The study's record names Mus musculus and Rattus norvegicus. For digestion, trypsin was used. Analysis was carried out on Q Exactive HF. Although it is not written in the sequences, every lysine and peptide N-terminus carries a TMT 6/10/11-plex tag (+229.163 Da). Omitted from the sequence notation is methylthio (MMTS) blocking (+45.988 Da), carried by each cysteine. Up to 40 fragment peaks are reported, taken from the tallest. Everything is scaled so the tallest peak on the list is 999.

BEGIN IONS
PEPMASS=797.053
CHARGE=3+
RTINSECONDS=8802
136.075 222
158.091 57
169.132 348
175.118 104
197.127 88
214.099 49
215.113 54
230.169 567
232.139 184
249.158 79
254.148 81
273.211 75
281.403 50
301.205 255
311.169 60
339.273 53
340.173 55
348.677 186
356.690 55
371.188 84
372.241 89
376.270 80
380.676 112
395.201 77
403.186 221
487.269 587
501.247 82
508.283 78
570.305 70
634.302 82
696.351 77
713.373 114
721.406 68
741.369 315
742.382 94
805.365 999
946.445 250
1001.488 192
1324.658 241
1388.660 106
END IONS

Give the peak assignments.
175.118 y1, 232.139 y2, 395.201 y3, 508.283 y4, 742.382 y6, 946.445 y8, 1388.660 y13, 301.205 b1, 372.241 b2, 487.269 b3, 634.302 b4, 805.365 b6, 1001.488 b8, 158.091 y1-NH3, 215.113 y2-NH3, 1324.658 y13-CH4SO, 570.305 b4-CH4SO, 741.369 b6-CH4SO, 273.211 a1, 169.132 PV-CO internal, 197.127 PV internal, 254.148 PVG internal, 311.169 NPV internal, 136.075 Imm-Y, 230.169 tag ion

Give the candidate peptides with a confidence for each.
AADM[Oxidation]GNPVGQSGLGM[Oxidation]AYLYGR - 0.99

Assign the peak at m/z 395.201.
mz=395.201; ion=y3; description=the last 3 residues (YGR), charge 1+

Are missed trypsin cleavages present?
None present.

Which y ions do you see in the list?
y1, y2, y3, y4, y6, y8 and y13.